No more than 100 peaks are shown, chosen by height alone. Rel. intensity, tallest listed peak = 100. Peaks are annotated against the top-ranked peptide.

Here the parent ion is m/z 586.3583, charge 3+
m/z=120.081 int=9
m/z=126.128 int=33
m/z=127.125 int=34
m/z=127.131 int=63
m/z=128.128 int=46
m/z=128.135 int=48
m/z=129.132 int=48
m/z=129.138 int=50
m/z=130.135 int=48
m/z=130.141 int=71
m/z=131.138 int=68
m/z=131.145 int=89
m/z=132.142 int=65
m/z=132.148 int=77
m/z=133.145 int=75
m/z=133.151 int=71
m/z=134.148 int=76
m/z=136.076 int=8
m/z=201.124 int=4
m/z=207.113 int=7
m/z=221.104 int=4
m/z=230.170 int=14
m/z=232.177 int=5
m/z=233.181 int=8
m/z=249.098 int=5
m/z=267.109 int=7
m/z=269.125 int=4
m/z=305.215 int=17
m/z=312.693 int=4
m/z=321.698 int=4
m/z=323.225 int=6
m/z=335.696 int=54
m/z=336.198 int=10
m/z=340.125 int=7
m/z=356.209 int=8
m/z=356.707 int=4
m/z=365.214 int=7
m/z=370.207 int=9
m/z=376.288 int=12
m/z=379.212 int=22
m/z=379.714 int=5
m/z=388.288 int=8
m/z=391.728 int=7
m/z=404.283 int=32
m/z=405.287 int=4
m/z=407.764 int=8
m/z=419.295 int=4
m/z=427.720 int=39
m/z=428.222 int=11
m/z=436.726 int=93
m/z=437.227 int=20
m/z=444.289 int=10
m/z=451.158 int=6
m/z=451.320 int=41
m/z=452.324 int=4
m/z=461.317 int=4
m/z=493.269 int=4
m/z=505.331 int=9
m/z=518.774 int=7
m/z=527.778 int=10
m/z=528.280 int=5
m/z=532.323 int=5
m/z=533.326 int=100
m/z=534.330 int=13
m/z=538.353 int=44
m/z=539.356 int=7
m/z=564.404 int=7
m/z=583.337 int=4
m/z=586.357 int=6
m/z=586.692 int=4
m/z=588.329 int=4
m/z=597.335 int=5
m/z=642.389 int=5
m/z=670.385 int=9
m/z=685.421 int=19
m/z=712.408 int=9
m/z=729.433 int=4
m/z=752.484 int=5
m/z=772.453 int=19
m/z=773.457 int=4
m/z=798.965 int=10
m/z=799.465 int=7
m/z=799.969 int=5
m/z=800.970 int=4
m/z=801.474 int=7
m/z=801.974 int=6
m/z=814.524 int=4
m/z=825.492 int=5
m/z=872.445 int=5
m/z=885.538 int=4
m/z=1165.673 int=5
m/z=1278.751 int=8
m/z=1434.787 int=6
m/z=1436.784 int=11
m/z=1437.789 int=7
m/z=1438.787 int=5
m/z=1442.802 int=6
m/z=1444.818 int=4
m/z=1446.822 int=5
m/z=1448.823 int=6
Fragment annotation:
451.320  y1 +K[+304.2071]
564.404  y2 +L
752.484  y4 +ST
461.317  b1 +[+304.2071]-R
729.433  b4 +PGN
597.335  b8^2
712.408  b4-NH3
825.492  b5-NH3
588.329  b8-H2O^2
586.357  precursor^3
136.076  immonium Y
305.215  intact tag
126.128  reporter
127.125  reporter
127.131  reporter
128.128  reporter
128.135  reporter
129.132  reporter
129.138  reporter
130.135  reporter
130.141  reporter
131.138  reporter
131.145  reporter
132.142  reporter
132.148  reporter
133.145  reporter
133.151  reporter
134.148  reporter
452.324  y1 isotope
586.692  precursor^3 isotope
Call: [+304.2071]-RPGNIYSTLK[+304.2071] - 90%
Molecular formula: C67[13C]14H135N17[15N]4O21 | Monoisotopic mass: 1756.0492 Da | Cleavages seen: 5 of 9 | Protein: Raftlin (Rftn1, Q6A0D4) | Location: 15-24 | Protein's organism: Mus musculus | Stretches of unproven order: P2-N4, I5-Y6, S7-T8

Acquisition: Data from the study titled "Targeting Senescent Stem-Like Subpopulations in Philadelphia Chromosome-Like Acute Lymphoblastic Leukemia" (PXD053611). The sample was prepared from Mus musculus. The study looks for mechanisms of therapeutic escape in CRLF2-rearranged Ph-like acute lymphoblastic leukemia patient-derived xenografts treated in vivo with the JAK inhibitor ruxolitinib. Leukemia cells harvested at five treatment timepoints from two xenograft models were combined in one TMT16 phosphoproteomics pool. The pool was fractionated, and each run is one fraction. The proteins underwent trypsin digestion. Tandem mass spectra were obtained on Q Exactive HF by means of HCD fragmentation.